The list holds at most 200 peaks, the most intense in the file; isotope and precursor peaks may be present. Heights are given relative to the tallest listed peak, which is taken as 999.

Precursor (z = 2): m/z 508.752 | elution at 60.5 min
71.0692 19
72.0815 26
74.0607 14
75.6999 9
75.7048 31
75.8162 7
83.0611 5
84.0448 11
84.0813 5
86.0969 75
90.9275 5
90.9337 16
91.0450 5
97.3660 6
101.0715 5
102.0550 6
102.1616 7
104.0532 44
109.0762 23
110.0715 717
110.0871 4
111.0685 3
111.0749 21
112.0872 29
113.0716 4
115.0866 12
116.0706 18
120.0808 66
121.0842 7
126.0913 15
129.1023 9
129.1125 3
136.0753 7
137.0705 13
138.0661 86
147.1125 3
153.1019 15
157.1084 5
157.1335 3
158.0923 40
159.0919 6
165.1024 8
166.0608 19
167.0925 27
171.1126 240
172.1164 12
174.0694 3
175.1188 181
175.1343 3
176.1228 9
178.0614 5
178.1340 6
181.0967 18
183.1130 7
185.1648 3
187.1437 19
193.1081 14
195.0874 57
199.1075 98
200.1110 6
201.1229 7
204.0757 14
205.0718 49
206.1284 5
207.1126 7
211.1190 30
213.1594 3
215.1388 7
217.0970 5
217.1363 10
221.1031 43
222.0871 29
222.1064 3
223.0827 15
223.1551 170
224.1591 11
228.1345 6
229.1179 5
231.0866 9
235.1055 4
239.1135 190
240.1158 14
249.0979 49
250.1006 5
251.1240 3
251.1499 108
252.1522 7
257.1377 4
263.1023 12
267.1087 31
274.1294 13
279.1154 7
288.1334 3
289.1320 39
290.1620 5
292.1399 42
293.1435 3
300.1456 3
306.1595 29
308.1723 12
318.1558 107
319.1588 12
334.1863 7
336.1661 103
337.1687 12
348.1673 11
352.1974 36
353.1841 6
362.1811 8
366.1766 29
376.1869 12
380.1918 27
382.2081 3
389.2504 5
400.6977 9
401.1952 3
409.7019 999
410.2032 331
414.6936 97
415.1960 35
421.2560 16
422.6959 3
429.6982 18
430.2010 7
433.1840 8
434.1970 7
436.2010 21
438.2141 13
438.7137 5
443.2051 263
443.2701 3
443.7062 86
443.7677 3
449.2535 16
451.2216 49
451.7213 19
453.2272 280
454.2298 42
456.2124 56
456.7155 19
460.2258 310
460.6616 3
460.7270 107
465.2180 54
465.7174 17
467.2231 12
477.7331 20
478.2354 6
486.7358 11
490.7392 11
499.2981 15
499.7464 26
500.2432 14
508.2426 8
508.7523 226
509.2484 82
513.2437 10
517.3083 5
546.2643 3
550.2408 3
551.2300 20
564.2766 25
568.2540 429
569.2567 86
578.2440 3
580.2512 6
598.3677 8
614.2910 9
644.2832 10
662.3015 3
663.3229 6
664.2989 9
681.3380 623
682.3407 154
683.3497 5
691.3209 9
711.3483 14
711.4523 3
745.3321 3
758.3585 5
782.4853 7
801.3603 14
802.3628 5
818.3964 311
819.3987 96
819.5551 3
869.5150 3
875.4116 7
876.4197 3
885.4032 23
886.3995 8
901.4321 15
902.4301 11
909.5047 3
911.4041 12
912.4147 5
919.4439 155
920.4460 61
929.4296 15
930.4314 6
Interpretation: PTHIDFMR
Estimated confidence: firm, 99%
Lower-ranked matches: none in contention
Modifications: none; Cleavages seen: 7 of 7; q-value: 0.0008; Protein match: Large ribosomal subunit protein bL25 (rplY, A1B9E9); Species: Paracoccus denitrificans; Specificity: one end was not made by the enzyme; Order taken from the database: none
Ions assigned:
mz,ion
74.0607,imm. T
86.0969,imm. L/I
104.0532,imm. M
110.0715,imm. H
111.0749,imm. H M+1
112.0872,imm. R-NH3
120.0808,imm. F
121.0842,imm. F M+1
129.1125,imm. R
157.1084,y(1)-H2O
158.0923,y(1)-NH3
171.1126,a(2)
172.1164,a(2) M+1
175.1188,y(1)
176.1228,y(1) M+1
181.0967,b(2)-H2O
199.1075,b(2)
200.1110,b(2) M+1
201.1229,int(ID-CO)
211.1190,int(TH-CO)
221.1031,int(TH-H2O)
222.1064,int(TH-H2O) M+1
223.1551,int(HI-CO)
224.1591,int(HI-CO) M+1
229.1179,int(ID)
235.1055,int(DF-CO)
239.1135,int(TH)
240.1158,int(TH) M+1
251.1499,int(HI)
252.1522,int(HI) M+1
263.1023,int(DF)
279.1154,int(FM)
289.1320,y(2)-NH3
306.1595,y(2)
308.1723,a(3)
318.1558,b(3)-H2O
319.1588,b(3)-H2O M+1
334.1863,int(THI-H2O)
336.1661,b(3)
337.1687,b(3) M+1
352.1974,int(THI)
366.1766,int(HID)
376.1869,int(IDF)
400.6977,y(6)-H2O^2
401.1952,y(6)-H2O^2 M+1
409.7019,y(6)^2
410.2032,y(6)^2 M+1
421.2560,a(4)
436.2010,y(3)-NH3
449.2535,b(4)
451.2216,y(7)-H2O^2
451.7213,y(7)-H2O^2 M+1
453.2272,y(3)
454.2298,y(3) M+1
460.2258,y(7)^2
460.7270,y(7)^2 M+1
467.2231,int(THID)
499.7464,prec-H2O^2
500.2432,prec-H2O^2 M+1
508.7523,prec^2
513.2437,int(HIDF)
546.2643,b(5)-H2O
550.2408,y(4)-H2O
551.2300,y(4)-NH3
564.2766,b(5)
568.2540,y(4)
569.2567,y(4) M+1
663.3229,y(5)-H2O
681.3380,y(5)
682.3407,y(5) M+1
683.3497,a(6)
711.3483,b(6)
818.3964,y(6)
819.3987,y(6) M+1
901.4321,y(7)-H2O
902.4301,y(7)-H2O M+1
919.4439,y(7)
920.4460,y(7) M+1

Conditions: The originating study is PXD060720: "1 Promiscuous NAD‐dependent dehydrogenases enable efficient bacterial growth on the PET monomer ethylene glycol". The sample was obtained from Paracoccus denitrificans SD1. Digestion enzyme: trypsin. Instrument: Orbitrap Exploris 480, HCD.